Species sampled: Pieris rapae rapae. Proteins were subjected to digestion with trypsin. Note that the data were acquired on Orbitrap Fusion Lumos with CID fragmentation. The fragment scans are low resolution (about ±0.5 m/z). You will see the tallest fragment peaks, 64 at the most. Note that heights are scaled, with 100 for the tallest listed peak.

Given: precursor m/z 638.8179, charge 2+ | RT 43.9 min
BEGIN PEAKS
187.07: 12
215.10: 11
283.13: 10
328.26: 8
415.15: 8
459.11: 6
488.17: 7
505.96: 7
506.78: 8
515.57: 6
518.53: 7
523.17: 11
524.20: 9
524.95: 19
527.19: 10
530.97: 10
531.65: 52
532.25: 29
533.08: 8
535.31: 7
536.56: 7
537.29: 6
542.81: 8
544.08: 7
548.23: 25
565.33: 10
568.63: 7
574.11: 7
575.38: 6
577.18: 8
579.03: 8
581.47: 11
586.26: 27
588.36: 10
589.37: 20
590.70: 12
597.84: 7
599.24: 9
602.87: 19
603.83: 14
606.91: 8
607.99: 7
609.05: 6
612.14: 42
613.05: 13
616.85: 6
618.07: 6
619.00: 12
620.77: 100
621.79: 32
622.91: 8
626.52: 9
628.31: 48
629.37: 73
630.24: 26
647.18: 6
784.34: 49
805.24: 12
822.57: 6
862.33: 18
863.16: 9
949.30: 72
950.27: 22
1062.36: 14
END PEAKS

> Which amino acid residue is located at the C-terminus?
Arginine, R.

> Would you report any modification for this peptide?
Yes. What should be reported: carbamidomethylation on C7.

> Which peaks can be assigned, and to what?
a2 187.07; b2 215.10; b3 328.26; b4 415.15; y4 459.11; y10^2 531.65; y5 or y11^2 588.36; parent-18^2 629.37; y7 805.24; y8 862.33; y8 isotope 863.16; y9 949.30; y9 isotope 950.27; y10 1062.36

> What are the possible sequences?
TLISGGC(cam)EGQVR (0.98)

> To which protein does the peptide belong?
Cilia- and flagella-associated protein 52 (PIBRA_LOCUS979, A0A9P0SLT3, Pieris brassicae), residues 469 to 480; the same sequence is also encoded elsewhere (other genes: 1).

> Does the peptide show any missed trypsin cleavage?
Zero.